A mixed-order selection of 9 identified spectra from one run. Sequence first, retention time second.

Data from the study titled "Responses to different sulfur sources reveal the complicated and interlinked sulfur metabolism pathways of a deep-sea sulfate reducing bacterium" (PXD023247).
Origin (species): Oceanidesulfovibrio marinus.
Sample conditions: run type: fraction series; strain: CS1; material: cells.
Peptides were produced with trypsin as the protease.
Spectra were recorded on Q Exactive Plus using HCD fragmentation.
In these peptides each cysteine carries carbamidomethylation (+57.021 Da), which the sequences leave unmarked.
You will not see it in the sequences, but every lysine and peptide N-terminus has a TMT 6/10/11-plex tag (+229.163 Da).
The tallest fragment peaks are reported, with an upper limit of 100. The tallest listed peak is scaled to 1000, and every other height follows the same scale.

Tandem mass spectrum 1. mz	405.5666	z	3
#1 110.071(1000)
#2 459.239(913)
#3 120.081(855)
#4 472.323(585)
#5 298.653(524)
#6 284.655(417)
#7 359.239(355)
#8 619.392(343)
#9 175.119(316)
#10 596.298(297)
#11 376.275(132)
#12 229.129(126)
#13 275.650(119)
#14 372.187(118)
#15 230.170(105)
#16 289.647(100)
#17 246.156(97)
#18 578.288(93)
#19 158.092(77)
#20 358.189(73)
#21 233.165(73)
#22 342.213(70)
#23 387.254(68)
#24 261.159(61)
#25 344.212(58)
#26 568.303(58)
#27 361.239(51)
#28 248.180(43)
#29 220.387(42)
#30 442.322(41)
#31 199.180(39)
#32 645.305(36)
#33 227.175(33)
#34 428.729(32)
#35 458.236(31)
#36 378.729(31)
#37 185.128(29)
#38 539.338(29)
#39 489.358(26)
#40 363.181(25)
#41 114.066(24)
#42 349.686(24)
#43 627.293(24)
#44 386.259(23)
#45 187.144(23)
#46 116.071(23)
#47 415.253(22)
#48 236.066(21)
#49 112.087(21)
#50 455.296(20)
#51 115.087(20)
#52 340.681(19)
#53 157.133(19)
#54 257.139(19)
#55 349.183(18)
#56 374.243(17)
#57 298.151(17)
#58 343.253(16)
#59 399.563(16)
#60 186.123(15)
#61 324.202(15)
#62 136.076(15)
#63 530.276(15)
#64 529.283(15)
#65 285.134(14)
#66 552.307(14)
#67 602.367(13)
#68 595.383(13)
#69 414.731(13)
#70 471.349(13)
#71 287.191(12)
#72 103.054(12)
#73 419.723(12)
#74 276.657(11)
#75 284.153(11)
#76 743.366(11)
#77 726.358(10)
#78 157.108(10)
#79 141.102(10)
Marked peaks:
110.071: H immonium
112.087: R-17 immonium
120.081: F immonium
157.108: y1-18
157.133: int(LA-28)
158.092: y1-17
175.119: y1
185.128: int(LA)
199.180: int(LL-28)
227.175: int(LL)
229.129: y2-17
230.170: intact tag
233.165: int(FL-28)
246.156: y2
257.139: int(HF-28)
261.159: int(FL)
285.134: int(HF)
287.191: b1
289.647: b4-18^2+
298.653: b4^2+
342.213: y3-17
344.212: b2
359.239: y3
363.181: b5-18^2+
372.187: b5^2+
374.243: int(FLL)
378.729: y6^2+
399.563: precursor-18^3+
419.723: b6-18^2+
428.729: b6^2+
455.296: y4-17
459.239: b3
472.323: y4
568.303: a4
578.288: b4-18
596.298: b4
602.367: y5-17
619.392: y5
743.366: b5
Proposed peptide: GGDHFLLAR
Posterior probability: 0.99
Not ruled out: none close
RT (min): 24.1

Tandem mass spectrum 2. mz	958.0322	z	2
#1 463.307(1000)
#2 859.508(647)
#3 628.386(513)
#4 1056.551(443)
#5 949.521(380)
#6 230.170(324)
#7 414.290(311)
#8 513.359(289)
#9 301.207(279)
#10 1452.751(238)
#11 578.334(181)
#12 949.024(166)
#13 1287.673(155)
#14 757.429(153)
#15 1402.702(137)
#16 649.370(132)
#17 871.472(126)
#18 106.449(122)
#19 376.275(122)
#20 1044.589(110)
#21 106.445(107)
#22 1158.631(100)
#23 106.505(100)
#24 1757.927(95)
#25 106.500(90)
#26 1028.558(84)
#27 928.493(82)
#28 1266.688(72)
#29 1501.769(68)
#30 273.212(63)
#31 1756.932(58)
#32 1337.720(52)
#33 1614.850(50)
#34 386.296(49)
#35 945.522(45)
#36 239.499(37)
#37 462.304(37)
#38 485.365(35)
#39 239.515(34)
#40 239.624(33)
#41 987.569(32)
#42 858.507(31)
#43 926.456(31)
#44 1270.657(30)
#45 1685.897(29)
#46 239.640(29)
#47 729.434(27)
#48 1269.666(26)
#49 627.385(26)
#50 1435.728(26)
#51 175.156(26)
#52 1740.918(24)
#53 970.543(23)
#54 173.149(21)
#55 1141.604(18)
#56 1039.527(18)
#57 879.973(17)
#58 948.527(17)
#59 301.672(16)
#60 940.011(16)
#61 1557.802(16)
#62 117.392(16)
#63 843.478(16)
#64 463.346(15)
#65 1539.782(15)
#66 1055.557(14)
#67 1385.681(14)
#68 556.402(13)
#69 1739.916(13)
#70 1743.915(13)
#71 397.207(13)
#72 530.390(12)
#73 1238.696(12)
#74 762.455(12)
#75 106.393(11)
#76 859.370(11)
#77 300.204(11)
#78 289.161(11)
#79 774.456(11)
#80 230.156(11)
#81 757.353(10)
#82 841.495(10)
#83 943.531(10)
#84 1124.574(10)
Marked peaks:
230.170: intact tag
273.212: a1
301.207: b1
376.275: y1
386.296: a2
397.207: int(PLAD)
414.290: b2
463.307: y2
485.365: a3
513.359: b3
578.334: y3
628.386: b4
649.370: y4
729.434: a5
757.429: b5
762.455: y5
841.495: y6-18
843.478: a6
859.508: y6
871.472: b6
928.493: b7
949.024: precursor-18^2+
949.521: precursor-17^2+
970.543: y7-17
987.569: y7
1028.558: a8
1039.527: b8-17
1044.589: y8
1056.551: b8
1141.604: y9-17
1158.631: y9
1238.696: a10
1266.688: b10
1269.666: y10-18
1270.657: y10-17
1287.673: y10
1337.720: b11
1385.681: y11-17
1402.702: y11
1435.728: b12-17
1452.751: b12
1501.769: y12
1539.782: b13
1614.850: y13
Proposed peptide: ALVDENGQPLADSK
Posterior probability: 0.99
Not ruled out: none close
RT (min): 31.1

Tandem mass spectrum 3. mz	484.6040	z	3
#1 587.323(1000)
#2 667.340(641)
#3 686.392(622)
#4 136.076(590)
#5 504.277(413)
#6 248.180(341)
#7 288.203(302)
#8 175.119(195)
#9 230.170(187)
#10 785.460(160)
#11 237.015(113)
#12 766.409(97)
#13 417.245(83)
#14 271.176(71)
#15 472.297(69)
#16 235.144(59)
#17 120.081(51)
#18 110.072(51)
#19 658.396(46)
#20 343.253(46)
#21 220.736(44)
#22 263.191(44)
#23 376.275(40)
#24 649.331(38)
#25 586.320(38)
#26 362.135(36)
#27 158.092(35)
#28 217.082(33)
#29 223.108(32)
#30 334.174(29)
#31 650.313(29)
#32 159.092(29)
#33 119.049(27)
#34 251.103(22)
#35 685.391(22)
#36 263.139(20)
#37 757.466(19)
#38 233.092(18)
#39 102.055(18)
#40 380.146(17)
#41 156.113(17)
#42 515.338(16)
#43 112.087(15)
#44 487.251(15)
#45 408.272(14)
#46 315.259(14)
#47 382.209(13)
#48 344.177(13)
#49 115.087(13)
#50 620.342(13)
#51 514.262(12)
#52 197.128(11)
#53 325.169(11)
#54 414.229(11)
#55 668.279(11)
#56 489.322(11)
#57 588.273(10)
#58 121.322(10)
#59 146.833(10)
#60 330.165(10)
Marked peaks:
102.055: E immonium
112.087: R-17 immonium
136.076: Y immonium
158.092: y1-17
175.119: y1
217.082: int(SE)
223.108: int(YS-28)
230.170: intact tag
233.092: int(YS-18)
235.144: int(VY-28)
251.103: int(YS)
263.139: int(VY)
271.176: y2-17
288.203: y2
315.259: a1
325.169: y5-18^2+
330.165: int(SEL)
334.174: y5^2+
343.253: b1
362.135: int(YSE-18)
380.146: int(YSE)
417.245: y3
472.297: b2
487.251: y4-17
504.277: y4
587.323: b3
649.331: y5-18
650.313: y5-17
658.396: a4
667.340: y5
686.392: b4
757.466: a5
766.409: y6
785.460: b5
Proposed peptide: LEDVVYSELR
Posterior probability: 0.99
Not ruled out: none close
RT (min): 44.0

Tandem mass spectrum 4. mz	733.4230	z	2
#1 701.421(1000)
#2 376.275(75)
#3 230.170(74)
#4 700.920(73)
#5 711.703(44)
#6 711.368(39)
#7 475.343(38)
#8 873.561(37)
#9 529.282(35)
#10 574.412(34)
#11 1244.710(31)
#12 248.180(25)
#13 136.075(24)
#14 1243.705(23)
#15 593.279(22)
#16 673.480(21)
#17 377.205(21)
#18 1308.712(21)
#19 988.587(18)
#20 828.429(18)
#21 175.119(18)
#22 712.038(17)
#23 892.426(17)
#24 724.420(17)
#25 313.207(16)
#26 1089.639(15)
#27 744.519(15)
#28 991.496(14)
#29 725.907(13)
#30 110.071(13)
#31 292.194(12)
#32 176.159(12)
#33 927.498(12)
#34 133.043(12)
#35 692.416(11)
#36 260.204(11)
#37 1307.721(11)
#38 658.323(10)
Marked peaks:
230.170: intact tag
376.275: y1
377.205: b1
475.343: y2
529.282: b3-64
574.412: y3
593.279: b3
658.323: b4-64
673.480: y4
701.421: precursor-64^2+
724.420: precursor-18^2+
744.519: y5
828.429: b6-64
873.561: y6
892.426: b6
927.498: b7-64
988.587: y7
991.496: b7
1089.639: y8
Proposed peptide: M(+15.99)TDEAVVVK
Posterior probability: 0.99
Not ruled out: none close
RT (min): 24.9

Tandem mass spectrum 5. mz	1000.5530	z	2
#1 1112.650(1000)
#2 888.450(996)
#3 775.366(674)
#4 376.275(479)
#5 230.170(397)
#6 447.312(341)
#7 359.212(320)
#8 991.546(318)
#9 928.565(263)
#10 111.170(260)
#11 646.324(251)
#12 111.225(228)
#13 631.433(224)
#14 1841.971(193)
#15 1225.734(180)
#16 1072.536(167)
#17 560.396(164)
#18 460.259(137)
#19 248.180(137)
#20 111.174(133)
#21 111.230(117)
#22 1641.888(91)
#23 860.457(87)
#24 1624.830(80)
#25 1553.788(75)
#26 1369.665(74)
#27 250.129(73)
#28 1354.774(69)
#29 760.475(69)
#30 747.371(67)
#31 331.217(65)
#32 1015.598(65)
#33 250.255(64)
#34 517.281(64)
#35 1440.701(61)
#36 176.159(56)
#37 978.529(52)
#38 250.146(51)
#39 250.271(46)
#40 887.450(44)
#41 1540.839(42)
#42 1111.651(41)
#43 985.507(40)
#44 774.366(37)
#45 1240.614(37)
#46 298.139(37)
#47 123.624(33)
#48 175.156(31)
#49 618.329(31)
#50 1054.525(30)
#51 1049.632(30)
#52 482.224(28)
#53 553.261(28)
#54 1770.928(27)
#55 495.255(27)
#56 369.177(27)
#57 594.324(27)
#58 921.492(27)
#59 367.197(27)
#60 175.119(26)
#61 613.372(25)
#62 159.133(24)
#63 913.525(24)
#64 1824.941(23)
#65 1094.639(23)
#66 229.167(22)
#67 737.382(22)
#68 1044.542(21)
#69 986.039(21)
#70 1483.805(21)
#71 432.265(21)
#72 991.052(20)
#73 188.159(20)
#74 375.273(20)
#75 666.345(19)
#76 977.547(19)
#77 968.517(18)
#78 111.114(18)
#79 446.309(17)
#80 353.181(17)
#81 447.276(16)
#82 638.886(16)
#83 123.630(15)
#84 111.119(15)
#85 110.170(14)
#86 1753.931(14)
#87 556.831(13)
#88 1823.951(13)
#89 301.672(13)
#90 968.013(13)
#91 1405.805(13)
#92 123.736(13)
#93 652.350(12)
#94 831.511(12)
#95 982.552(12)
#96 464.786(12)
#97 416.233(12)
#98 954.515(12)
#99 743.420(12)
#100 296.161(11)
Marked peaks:
230.170: intact tag
298.139: int(PAE)
331.217: a1
353.181: int(PSPA)
359.212: b1
369.177: int(PAEA)
376.275: y1
432.265: a2
447.312: y2
460.259: b2
464.786: y7^2+
482.224: int(PSPAE)
517.281: b3
553.261: int(PSPAEA)
556.831: y9^2+
560.396: y3
613.372: y10^2+
618.329: a4
631.433: y4
646.324: b4
747.371: a5
760.475: y5
775.366: b5
831.511: y6
860.457: a6
888.450: b6
928.565: y7
985.507: b7
991.546: precursor-18^2+
1015.598: y8
1044.542: a8
1054.525: b8-18
1072.536: b8
1094.639: y9-18
1112.650: y9
1225.734: y10
1240.614: b10
1354.774: y11
1369.665: b11
1440.701: b12
1483.805: y12
1540.839: y13
1553.788: b13
1624.830: b14
1641.888: y14
Proposed peptide: ETGEELPSPAEALAK
Posterior probability: 0.99
Not ruled out: none close
RT (min): 40.4

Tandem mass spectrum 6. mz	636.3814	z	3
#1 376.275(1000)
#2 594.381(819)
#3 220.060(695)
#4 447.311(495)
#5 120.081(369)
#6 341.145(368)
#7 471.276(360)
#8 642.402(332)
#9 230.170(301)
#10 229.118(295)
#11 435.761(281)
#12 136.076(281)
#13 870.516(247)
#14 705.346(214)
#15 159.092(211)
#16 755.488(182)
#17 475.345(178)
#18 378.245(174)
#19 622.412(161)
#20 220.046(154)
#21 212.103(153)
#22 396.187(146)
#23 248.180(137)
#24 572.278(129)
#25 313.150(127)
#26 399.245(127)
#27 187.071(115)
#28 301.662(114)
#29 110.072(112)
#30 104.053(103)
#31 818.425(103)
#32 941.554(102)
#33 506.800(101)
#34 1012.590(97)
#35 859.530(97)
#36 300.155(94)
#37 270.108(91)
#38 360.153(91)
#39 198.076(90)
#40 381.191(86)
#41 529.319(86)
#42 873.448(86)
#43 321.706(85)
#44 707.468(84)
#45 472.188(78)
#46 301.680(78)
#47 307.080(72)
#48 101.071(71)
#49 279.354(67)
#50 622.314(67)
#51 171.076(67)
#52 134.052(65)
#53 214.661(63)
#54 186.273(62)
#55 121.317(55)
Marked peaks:
120.081: F immonium
230.170: intact tag
300.155: int(LDA)
376.275: y1
447.311: y2
529.319: b3
594.381: y3
642.402: b4
707.468: y4
755.488: b5
870.516: b6
941.554: b7
1012.590: b8
Proposed peptide: VEAILDAASTLFAK
Posterior probability: 0.99
Not ruled out: none close
RT (min): 57.4

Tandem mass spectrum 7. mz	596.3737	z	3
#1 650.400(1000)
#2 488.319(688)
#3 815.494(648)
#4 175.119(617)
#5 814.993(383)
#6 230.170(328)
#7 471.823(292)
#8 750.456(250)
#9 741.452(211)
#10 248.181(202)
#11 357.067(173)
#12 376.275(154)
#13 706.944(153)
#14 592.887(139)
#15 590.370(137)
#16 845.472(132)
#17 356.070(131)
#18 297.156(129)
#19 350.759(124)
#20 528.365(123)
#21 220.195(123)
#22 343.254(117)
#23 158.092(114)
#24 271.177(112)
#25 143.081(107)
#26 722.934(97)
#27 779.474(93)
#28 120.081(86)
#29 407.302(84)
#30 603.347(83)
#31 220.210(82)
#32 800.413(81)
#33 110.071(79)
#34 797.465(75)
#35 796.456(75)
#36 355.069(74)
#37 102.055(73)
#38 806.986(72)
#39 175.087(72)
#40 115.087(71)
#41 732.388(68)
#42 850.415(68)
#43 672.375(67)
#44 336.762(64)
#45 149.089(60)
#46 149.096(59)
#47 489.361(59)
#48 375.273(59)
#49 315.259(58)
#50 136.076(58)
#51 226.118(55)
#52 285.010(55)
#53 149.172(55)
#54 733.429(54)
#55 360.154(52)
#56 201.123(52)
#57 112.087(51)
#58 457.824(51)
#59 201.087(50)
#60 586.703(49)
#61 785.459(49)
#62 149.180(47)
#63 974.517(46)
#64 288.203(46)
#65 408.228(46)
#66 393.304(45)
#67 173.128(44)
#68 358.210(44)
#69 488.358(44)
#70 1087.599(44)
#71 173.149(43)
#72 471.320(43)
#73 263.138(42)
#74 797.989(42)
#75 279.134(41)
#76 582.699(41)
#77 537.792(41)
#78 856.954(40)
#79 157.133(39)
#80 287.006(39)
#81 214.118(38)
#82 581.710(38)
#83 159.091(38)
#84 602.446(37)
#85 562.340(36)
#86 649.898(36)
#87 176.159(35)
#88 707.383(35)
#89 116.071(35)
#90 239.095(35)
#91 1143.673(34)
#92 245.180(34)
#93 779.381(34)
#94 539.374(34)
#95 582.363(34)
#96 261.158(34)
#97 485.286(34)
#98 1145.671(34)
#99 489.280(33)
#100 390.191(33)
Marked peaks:
102.055: E immonium
112.087: R-17 immonium
158.092: y1-17
173.128: int(LS-28)
175.119: y1
201.123: int(LS)
230.170: intact tag
271.177: y2-17
288.203: y2
315.259: a1
343.254: b1
350.759: b2^2+
358.210: y3-17
407.302: b3^2+
471.823: b4^2+
488.319: y4
528.365: b5^2+
590.370: precursor-18^3+
592.887: b6^2+
603.347: y5
650.400: b7^2+
706.944: b8^2+
722.934: y10^2+
732.388: y6
741.452: b9-18^2+
750.456: b9^2+
797.989: b10-18^2+
845.472: y7
974.517: y8
1087.599: y9
Proposed peptide: LKLELEDLSLR
Posterior probability: 0.99
Not ruled out: none close
RT (min): 48.2

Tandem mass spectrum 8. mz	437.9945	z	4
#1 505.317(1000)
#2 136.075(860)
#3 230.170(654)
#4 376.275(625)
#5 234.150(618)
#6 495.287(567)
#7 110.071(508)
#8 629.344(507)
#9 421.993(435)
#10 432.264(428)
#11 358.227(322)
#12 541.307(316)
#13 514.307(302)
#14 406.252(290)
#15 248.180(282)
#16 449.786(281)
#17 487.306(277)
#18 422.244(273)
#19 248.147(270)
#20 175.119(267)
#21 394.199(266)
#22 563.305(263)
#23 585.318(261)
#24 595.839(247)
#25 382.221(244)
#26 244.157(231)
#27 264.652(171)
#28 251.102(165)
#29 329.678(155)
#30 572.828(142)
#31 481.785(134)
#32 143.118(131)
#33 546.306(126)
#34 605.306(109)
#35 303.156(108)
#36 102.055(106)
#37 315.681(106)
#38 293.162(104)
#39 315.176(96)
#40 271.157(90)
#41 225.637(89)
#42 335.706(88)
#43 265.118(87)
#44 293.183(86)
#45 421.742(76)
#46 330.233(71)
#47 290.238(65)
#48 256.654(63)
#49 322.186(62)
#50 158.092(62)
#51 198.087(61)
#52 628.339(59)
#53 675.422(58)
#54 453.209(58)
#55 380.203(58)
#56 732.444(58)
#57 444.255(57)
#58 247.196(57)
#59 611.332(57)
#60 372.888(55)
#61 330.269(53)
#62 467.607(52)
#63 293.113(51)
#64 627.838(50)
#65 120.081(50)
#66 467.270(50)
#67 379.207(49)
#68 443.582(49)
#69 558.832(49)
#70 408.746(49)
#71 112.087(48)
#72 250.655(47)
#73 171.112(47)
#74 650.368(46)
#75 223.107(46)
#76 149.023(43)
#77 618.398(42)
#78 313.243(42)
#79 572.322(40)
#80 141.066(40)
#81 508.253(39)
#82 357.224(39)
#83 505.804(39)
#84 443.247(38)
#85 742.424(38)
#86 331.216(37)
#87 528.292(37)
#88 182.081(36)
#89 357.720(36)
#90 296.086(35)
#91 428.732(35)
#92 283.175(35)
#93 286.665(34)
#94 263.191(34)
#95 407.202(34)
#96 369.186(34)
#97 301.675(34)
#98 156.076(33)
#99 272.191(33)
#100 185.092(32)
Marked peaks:
102.055: E immonium
110.071: H immonium
112.087: R-17 immonium
136.075: Y immonium
158.092: y1-17
175.119: y1
230.170: intact tag
248.147: b2^2+
271.157: y5-64^2+
303.156: y5^2+
329.678: b3^2+
330.233: a1
357.224: y3-64
358.227: b1
382.221: b5^3+
394.199: b4^2+
421.993: precursor-64^4+
422.244: precursor-64^4+ M+1
443.582: b7^3+
444.255: y4-64
449.786: y6-64^2+
481.785: y6^2+
495.287: b2
508.253: y4
514.307: y7-64^2+
541.307: y5-64
546.306: y7^2+
572.828: b5^2+
595.839: y8-64^2+
605.306: y5
627.838: y8^2+
628.339: y8^2+ M+1
650.368: int(YEK)
Proposed peptide: QHYEKPSVM(+15.99)R
Posterior probability: 0.99
Not ruled out: none close
RT (min): 11.7

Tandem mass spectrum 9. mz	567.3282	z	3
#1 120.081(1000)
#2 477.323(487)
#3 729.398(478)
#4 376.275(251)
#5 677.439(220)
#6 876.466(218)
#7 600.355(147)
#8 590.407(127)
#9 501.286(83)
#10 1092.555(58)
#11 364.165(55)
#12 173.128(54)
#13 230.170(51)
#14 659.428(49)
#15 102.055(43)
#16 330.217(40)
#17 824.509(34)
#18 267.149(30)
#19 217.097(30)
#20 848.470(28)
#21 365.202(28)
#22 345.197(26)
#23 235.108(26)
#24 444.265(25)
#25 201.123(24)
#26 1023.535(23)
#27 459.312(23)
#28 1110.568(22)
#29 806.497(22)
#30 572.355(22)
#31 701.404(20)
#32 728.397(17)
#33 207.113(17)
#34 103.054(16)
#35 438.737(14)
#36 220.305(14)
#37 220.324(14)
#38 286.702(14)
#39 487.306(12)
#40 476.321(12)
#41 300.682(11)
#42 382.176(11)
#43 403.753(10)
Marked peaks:
102.055: E immonium
120.081: F immonium
173.128: int(SL-28)
201.123: int(SL)
207.113: int(FS-28)
217.097: int(FS-18)
230.170: intact tag
235.108: int(FS)
286.702: y3-18^2+
330.217: y4-18^2+
345.197: b1
364.165: int(FFS-18)
376.275: y1
382.176: int(FFS)
403.753: y5-18^2+
444.265: b2
459.312: y2-18
477.323: y2
501.286: b3
590.407: y3
600.355: b4
659.428: y4-18
677.439: y4
701.404: a5
729.398: b5
806.497: y5-18
824.509: y5
848.470: a6
876.466: b6
1023.535: b7
1092.555: b8-18
1110.568: b8
Proposed peptide: DVGVEFFSLTK
Posterior probability: 0.99
Not ruled out: none close
RT (min): 52.9